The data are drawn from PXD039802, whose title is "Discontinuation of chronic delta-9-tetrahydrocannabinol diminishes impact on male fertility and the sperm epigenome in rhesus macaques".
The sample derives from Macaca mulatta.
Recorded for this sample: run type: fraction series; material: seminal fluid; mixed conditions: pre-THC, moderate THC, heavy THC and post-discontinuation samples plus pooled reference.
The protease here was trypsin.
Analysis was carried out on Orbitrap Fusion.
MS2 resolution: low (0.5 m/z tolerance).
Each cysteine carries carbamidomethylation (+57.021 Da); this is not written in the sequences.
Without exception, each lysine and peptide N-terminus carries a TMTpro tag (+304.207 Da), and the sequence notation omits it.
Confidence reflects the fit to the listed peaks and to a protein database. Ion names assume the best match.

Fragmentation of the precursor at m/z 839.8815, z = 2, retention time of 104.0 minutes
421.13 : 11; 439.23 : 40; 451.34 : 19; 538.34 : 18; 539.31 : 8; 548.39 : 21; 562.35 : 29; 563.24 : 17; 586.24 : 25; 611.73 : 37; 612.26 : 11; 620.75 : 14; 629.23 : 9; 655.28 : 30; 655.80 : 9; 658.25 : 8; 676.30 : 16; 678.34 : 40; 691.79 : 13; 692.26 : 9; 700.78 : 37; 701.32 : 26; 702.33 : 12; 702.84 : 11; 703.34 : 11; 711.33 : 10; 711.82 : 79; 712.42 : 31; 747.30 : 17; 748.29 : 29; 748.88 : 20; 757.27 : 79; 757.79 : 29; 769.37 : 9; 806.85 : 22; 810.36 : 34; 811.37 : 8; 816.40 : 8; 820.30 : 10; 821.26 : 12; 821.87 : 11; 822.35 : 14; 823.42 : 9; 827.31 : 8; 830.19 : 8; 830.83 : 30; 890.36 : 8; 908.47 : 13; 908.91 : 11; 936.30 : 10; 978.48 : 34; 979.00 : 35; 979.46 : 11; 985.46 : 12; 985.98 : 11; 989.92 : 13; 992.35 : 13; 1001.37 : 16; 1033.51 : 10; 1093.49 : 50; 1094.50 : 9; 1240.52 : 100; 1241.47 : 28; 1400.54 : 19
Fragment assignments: [(421.13, "y(3)-H2O"), (439.23, "y(3)"), (586.24, "y(4)"), (678.34, "b(4)"), (810.36, "a(5)"), (820.30, "b(5)-H2O"), (821.26, "b(5)-NH3"), (830.83, "precursor-H2O²⁺"), (992.35, "b(7)"), (1001.37, "y(8)"), (1093.49, "b(8)"), (1094.50, "b(8) 13C"), (1240.52, "b(9)"), (1241.47, "b(9) 13C"), (1400.54, "b(10)")]
Best candidate: NGSDCPGTFCLF
Assignment confidence: near certain
Competing matches: none close
Formula: C66[13C]7H108N16[15N]2O23S2; Monoisotopic mass: 1677.7452 Da; Precursor mass error: +2.0 ppm; Matched intensity: 32%; Bonds covered: 5 of 11; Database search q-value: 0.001; Observed mass: 1677.748 Da; Stretches of unproven order: N1-D4, C5-G7, L11-F12